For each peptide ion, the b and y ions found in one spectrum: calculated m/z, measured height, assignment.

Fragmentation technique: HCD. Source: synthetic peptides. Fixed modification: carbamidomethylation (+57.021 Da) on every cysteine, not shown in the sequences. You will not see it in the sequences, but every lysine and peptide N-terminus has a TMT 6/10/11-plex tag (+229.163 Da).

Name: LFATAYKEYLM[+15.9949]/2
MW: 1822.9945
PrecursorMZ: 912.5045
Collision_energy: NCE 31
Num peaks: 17
166.053 8 y1
279.137 7 y2
343.254 76 b1
490.323 36 b2
561.360 30 b3
627.387 22 b7(2+)
662.407 22 b4
691.908 63 b8(2+)
733.445 21 b5
773.440 95 b9(2+)
829.982 100 b10(2+)
896.508 15 b6
928.501 5 y5
1091.564 5 y6
1162.602 5 y7
1263.649 3 y8
1481.755 4 y10

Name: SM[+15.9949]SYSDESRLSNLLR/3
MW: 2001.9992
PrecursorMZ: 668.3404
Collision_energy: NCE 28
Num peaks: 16
175.119 69 y1
317.202 6 b1
479.793 100 y8(2+)
515.330 6 y4
544.315 100 y9(2+)
551.270 6 b3
601.828 6 y10(2+)
602.362 25 y5
715.446 31 y6
726.876 19 y12(2+)
770.392 25 y13(2+)
801.867 12 b12(2+)
858.409 19 b13(2+)
914.951 19 b14(2+)
916.392 19 b6
1045.435 12 b7

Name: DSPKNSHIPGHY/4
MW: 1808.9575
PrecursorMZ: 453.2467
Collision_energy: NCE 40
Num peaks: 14
182.081 21 y1
319.140 35 y2
345.197 66 b1
376.162 15 y3
408.896 7 b7(3+)
432.229 22 b2
443.774 55 b4(2+)
473.214 42 y4
489.263 3 y11(3+)
500.795 54 b5(2+)
544.311 100 b6(2+)
586.298 7 y5
612.841 47 b7(2+)
669.383 4 b8(2+)

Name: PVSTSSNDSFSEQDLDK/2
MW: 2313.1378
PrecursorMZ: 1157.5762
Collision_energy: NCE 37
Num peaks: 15
376.276 100 y1
426.291 36 b2
491.303 15 y2
513.323 25 b3
604.387 43 y3
614.371 14 b4
701.403 13 b5
719.414 14 y4
788.435 5 b6
847.472 12 y5
902.478 6 b7
1017.505 29 b8
1063.547 10 y7
1104.537 6 b9
1297.647 13 y9

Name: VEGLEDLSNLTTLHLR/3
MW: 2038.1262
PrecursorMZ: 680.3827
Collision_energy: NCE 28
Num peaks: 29
175.119 11 y1
213.135 2 y3(2+)
288.203 12 y2
320.200 4 y5(2+)
329.239 3 b1
370.724 12 y6(2+)
425.262 28 y3
427.266 10 y7(2+)
458.281 5 b2
484.288 14 y8(2+)
515.303 8 b3
527.804 31 y9(2+)
538.346 16 y4
584.346 10 y10(2+)
628.387 30 b4
639.394 40 y5
641.859 7 y11(2+)
740.441 90 y6
757.429 21 b5
853.525 25 y7
872.456 100 b6
876.472 9 b14(2+)
933.015 7 b15(2+)
967.568 25 y8
985.540 21 b7
1054.600 35 y9
1072.572 13 b8
1186.615 19 b9
1299.699 3 b10

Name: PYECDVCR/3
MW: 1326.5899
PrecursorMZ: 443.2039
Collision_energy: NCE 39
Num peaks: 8
175.119 100 y1
335.150 18 y2
434.218 46 y3
490.286 26 b2
549.245 19 y4
619.329 5 b3
709.276 17 y5
838.318 13 y6

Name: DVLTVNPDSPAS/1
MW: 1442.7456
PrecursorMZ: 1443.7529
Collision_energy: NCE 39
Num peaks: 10
274.140 14 y3
345.197 100 b1
361.172 4 y4
444.266 90 b2
557.350 87 b3
573.251 3 y6
658.397 84 b4
757.466 18 b5
871.509 19 b6
1083.588 3 b8